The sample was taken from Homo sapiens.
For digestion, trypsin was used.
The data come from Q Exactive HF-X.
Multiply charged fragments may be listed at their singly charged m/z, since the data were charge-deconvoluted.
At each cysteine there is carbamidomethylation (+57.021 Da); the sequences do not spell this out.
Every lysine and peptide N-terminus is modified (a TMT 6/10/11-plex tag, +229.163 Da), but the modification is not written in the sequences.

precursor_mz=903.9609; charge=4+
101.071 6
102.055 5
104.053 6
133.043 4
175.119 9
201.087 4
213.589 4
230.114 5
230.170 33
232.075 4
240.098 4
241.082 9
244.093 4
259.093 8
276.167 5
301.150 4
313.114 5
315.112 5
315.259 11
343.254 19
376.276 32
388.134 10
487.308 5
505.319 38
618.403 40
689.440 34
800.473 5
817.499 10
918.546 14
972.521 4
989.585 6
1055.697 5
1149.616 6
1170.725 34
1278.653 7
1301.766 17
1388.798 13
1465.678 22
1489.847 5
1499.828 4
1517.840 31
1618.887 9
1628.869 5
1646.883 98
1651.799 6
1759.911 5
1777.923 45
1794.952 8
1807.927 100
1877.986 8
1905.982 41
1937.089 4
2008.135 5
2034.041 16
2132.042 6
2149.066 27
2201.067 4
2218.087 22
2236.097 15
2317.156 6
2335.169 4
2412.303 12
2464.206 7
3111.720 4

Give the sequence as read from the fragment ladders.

A precursor at m/z 903.9609 with charge 4+ means a neutral mass of 3611.814 Da.

y ions, from the C-terminus, starting at water plus a proton (19.018):
y1 376.276: +357.258 = K(+229.16)
y2 505.319: +129.043 = E
y3 618.403: +113.084 = L/I
y4 689.440: +71.037 = A
y5 817.499: +128.059 = Q
y6 918.546: +101.047 = T
y7 989.585: +71.039 = A
y8 1149.616: +160.031 = C(+57.02)
y9 1278.653: +129.037 = E
Mass difference, last y ion to MH+: 2334.17 = a stretch of undetermined residues

Reading from the N-terminal end, the b series starts at a proton (1.007):
b 1055.697: +1054.690 = a stretch of undetermined residues
b 1170.725: +115.028 = D
b 1301.766: +131.041 = M
b 1388.798: +87.032 = S
b 1517.840: +129.042 = E
b 1646.883: +129.043 = E
b 1777.923: +131.040 = M
b 1905.982: +128.059 = Q
b 2034.041: +128.059 = Q
b 2149.066: +115.025 = D
b 2236.097: +87.031 = S
b 2335.169: +99.072 = V
b 2464.206: +129.037 = E

These steps get as far as [gap 1054.690]DMSEEMQQDSVECATQALEK, leaving the gaps open. L is written for L/I.

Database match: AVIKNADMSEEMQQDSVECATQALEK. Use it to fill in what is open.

Gap 1054.690 -> (+229.16)-AVIK(+229.16)NA (1054.690)
The peptide's calculated mass is 3611.809 Da.

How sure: very strong, 99%
Annotated peaks: [(101.07, "immonium Q"), (102.06, "immonium E"), (104.05, "immonium M"), (133.04, "immonium C(cam)"), (230.11, "TQ internal"), (230.17, "whole tag"), (232.08, "CA internal"), (241.08, "EE-18 internal"), (244.09, "QD internal"), (259.09, "EE internal"), (301.15, "ATQ internal"), (376.28, "y1"), (487.31, "y2-18"), (505.32, "y2"), (618.40, "y3"), (689.44, "y4"), (800.47, "y5-17"), (817.50, "y5"), (918.55, "y6"), (989.59, "y7"), (1055.70, "b6"), (1149.62, "y8"), (1170.73, "b7"), (1278.65, "y9"), (1301.77, "b8"), (1388.80, "b9"), (1489.85, "a10"), (1499.83, "b10-18"), (1517.84, "b10"), (1618.89, "a11"), (1628.87, "b11-18"), (1646.88, "b11"), (1759.91, "b12-18"), (1777.92, "b12"), (1877.99, "a13"), (1905.98, "b13"), (2034.04, "b14"), (2132.04, "b15-17"), (2149.07, "b15"), (2218.09, "b16-18"), (2236.10, "b16"), (2317.16, "b17-18"), (2335.17, "b17"), (2464.21, "b18")]